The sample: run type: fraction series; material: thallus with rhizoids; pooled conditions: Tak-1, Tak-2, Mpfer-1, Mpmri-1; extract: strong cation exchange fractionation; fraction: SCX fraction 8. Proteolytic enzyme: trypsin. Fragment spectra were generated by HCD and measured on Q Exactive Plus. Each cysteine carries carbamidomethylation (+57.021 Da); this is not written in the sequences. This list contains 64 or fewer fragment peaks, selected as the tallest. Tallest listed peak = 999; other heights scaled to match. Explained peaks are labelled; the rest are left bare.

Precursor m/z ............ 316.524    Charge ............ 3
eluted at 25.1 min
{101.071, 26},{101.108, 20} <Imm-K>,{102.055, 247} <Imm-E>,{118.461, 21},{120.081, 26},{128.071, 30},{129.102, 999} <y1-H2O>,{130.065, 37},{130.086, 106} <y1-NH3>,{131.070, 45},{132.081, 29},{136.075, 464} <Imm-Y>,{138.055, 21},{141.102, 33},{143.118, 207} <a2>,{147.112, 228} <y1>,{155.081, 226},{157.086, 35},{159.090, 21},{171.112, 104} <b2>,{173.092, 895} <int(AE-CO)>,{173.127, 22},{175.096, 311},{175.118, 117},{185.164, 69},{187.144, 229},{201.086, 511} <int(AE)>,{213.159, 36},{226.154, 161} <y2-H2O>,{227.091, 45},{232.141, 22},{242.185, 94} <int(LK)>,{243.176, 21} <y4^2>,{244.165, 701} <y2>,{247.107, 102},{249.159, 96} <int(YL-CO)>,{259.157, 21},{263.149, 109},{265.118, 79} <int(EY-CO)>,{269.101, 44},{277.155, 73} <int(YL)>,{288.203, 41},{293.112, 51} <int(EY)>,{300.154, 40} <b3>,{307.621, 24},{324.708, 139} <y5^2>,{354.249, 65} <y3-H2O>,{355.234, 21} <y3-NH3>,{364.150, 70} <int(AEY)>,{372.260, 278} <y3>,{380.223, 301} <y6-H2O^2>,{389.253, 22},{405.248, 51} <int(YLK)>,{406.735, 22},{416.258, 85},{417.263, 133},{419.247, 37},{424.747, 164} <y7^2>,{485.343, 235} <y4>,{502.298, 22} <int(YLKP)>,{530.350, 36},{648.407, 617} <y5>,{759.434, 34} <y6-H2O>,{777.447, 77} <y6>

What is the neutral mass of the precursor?
Neutral mass: 946.550 Da; formula: (m/z − 1.00728) × 3.

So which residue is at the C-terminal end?
Lysine, i.e. K.

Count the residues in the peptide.
8 amino acid residues.

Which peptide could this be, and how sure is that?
{"VAEYLKPK": "high, 99%"}

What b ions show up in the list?
b2 and b3.